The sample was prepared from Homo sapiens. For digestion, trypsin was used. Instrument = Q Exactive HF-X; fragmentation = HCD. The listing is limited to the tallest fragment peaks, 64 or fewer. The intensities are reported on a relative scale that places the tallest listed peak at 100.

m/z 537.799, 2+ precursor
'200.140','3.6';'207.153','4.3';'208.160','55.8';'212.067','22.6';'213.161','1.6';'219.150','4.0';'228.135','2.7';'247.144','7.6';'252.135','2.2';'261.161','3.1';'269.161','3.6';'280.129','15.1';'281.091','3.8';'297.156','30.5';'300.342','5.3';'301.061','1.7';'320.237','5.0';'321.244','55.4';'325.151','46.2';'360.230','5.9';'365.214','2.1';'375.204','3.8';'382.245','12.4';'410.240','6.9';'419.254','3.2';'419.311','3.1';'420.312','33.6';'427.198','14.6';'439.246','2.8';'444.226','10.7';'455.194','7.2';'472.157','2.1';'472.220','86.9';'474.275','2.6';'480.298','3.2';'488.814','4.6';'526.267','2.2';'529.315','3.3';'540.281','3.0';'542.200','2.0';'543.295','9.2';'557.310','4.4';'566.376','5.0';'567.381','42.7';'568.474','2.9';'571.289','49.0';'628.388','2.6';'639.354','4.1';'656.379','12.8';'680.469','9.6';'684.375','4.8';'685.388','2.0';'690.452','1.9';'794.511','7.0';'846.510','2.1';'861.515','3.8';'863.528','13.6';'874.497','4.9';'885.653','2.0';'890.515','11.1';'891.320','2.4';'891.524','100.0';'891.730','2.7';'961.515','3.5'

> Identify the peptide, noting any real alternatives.
LS[+79.9663]NIFVIGK[+4.0251]
Est. probability: 99%
Runners-up: none found

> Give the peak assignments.
ion	m/z
y(2) +GK[+4.0251]	208.160
y(3) +I	321.244
y(4) +V	420.312
y(5) +F	567.381
y(6) +I	680.469
y(7) +N	794.511
y(8) +S[+79.9663]	961.515
b(2) +LS[+79.9663]	281.091
y(8)-H3PO4	863.528
b(3)-H3PO4	297.156
b(4)-H3PO4	410.240
b(5)-H3PO4	557.310
b(6)-H3PO4	656.379
precursor-H3PO4²⁺	488.814
int(IFV)	360.230
int(NIF)	375.204
int(NIFV)	474.275
int(S[+79.9663]NIF)	542.200

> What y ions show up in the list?
y2, y3, y4, y5, y6, y7 and y8.

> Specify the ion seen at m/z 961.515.
mz=961.515; ion=y(8); description=the last 8 residues (SNIFVIGK), charge 1+

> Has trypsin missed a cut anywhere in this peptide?
No site was missed.

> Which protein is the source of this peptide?
Small ribosomal subunit protein eS4, X isoform (RPS4X, P62701), residues 222 to 230.